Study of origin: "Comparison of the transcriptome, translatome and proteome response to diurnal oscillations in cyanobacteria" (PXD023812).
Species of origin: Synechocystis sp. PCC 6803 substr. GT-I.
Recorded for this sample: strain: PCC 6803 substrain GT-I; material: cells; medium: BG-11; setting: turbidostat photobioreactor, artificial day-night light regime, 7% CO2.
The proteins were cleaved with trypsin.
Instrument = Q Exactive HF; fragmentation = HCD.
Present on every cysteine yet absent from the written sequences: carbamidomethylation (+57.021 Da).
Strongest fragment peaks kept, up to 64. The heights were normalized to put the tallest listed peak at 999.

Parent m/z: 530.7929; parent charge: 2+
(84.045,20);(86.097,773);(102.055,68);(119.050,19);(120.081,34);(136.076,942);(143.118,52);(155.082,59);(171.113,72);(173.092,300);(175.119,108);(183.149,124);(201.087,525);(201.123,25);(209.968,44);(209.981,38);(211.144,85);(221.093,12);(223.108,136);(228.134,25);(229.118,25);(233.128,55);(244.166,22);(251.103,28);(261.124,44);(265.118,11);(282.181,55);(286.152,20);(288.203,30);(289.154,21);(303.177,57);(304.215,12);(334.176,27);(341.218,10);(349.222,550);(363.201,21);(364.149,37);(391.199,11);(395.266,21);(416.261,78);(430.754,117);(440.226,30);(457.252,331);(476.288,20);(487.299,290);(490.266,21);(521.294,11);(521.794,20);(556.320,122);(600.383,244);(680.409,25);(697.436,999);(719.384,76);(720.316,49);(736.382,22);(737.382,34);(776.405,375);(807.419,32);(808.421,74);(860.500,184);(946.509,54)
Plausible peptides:
- AEYPLAIQR 0.99
Modified residues: none
Molecular formula: C48H77N13O14
Calculated mass: 1059.5713 Da
Mass error: -0.0 ppm
Intensity explained: 74%
Backbone bonds with an ion: 7 of 8
Source protein: Hydrogenase subunit (hoxF, P74024)
Observed mass: 1059.571 Da
Order not shown by the fragments: A1-E2
Ions assigned: y1+ = 175.119 | y2+ = 303.177 | y3+ = 416.261 | y4+ = 487.299 | y5+ = 600.383 | y6+ = 697.436 | y6++ = 349.222 | y7+ = 860.500 | y7++ = 430.754 | b2+ = 201.087 | b3+ = 364.149 | y2-NH3+ = 286.152 | y6-NH3+ = 680.409 | a2+ = 173.092 | internal-PL-CO = 183.149 | internal-PL = 211.144 | internal-YP-CO = 233.128 | internal-YP = 261.124 | internal-PLA = 282.181 | internal-PLAI = 395.266 | imm E-H2O = 84.045 | imm L/I = 86.097 | imm E = 102.055 | imm Y = 136.076